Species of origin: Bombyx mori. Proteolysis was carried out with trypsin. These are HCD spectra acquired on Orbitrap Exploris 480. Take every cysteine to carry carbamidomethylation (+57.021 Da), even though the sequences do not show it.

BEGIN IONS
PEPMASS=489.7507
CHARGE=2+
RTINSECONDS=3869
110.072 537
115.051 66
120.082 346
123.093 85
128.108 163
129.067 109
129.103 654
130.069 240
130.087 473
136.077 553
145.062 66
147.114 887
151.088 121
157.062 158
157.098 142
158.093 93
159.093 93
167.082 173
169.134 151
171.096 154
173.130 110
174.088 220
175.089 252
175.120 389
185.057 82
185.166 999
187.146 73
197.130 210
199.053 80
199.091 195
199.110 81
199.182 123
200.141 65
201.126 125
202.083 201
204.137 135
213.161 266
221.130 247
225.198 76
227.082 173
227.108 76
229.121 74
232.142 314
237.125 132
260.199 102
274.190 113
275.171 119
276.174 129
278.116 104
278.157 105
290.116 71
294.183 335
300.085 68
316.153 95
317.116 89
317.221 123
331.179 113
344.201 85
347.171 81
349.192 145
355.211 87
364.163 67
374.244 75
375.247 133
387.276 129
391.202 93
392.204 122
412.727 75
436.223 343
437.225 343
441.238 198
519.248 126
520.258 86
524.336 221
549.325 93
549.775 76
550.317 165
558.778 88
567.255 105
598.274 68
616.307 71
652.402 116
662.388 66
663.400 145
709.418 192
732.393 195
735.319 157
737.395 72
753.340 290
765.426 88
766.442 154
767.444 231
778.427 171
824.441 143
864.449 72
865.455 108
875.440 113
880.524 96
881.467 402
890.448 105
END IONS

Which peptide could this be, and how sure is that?
NSDLISW(ox)K, probability 0.90

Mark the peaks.
129.10,y1-H2O
130.09,y1-NH3
147.11,y1
159.09,imm(W)
174.09,a2
185.06,b2-NH3
202.08,b2
300.09,b3-NH3
317.12,b3
331.18,y2-H2O
349.19,y2
436.22,y3
662.39,y5
864.45,y7

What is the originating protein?
Low molecular mass lipoprotein PBMHPC-21 (P09337), residues 146 to 153 (shared; other genes: 1).

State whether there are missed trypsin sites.
No, none.

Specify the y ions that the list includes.
y1, y2, y3, y5 and y7.